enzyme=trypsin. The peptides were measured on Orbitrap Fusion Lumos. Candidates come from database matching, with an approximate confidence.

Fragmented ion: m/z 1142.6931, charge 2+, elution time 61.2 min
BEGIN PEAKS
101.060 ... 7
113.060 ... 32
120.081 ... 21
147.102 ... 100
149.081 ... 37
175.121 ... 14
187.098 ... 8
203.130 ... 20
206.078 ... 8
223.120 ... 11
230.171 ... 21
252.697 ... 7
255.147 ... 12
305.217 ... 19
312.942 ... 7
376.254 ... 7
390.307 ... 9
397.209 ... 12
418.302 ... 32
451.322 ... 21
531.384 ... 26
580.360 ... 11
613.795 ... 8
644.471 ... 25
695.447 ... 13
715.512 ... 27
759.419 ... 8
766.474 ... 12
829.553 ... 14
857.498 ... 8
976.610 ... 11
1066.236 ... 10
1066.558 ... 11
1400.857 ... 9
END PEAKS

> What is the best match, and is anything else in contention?
- (tmtpro)-ILLANFLAQTEALMK(tmtpro) | 99%

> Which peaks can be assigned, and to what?
y(1) = 451.322 | y(3) = 695.447 | y(4) = 766.474 | b(1) = 418.302 | b(2) = 531.384 | b(3) = 644.471 | b(4) = 715.512 | b(5) = 829.553 | b(6) = 976.610 | a(1) = 390.307 | Imm-F = 120.081 | whole tag = 305.217

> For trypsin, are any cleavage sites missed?
No, none.

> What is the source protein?
Glucose-6-phosphate isomerase (Gpi, P06745), residues 424 to 438 (other genes whose proteins hold it: 1).